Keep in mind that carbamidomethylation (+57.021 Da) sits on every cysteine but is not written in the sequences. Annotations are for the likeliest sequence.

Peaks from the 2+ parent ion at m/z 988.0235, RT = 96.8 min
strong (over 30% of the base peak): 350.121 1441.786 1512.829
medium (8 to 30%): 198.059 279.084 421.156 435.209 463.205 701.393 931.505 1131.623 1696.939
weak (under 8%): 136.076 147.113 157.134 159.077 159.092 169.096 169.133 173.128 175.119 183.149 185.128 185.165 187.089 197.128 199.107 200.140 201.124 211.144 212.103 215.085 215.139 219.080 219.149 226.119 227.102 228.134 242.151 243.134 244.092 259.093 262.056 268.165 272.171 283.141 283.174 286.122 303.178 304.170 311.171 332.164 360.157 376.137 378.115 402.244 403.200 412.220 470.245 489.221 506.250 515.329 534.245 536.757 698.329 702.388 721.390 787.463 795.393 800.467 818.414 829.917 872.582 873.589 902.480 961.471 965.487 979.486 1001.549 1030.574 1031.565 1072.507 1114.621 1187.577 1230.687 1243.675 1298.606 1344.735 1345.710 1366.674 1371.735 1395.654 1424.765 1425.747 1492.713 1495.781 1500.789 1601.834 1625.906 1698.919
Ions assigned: internal AI-CO (157.134) | internal AP (169.096) | internal VT-CO (173.128) | y1 (175.119) | internal AI (185.128) | internal VT (201.124) | internal PN (212.103) | b2-CH4SO (215.085) | internal EL-CO (215.139) | internal M(+15.99)A (219.080) | internal VGA (228.134) | internal EL (243.134) | b2 (279.084) | internal APN (283.141) | b3-CH4SO (286.122) | y3 (303.178) | internal PNV (311.171) | internal M(+15.99)AI (332.164) | b3 (350.121) | y4 (402.244) | internal M(+15.99)AIA (403.200) | internal PNVT (412.220) | a4 (435.209) | b4 (463.205) | b5-CH4SO (470.245) | a5 (506.250) | y5 (515.329) | b5 (534.245) | y7 (701.393) | y14 2+ (721.390) | y8 (800.467) | y9 (931.505) | y10 (1030.574) | y11 (1131.623) | y12 (1230.687) | y13 (1344.735) | y14-NH3 (1424.765) | y14 (1441.786) | y15-NH3 (1495.781) | y15 (1512.829) | y16 (1625.906) | y17 (1696.939)
Shortlist: {"MM(+15.99)AIAPNVTVMVGELVGAR": 0.55, "M(+15.99)MAIAPNVTVMVGELVGAR": 0.30}
Same sequence; the site is what is uncertain.
Protein's organism: Homo sapiens; Measured neutral mass: 1974.032 Da

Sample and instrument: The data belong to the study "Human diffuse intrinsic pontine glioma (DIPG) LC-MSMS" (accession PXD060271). Species sampled: Homo sapiens. Conditions of this sample: material: cells; extract: anti-Flag immunoprecipitation. Digested with trypsin. Tandem mass spectra were obtained on Q Exactive HF by means of HCD fragmentation.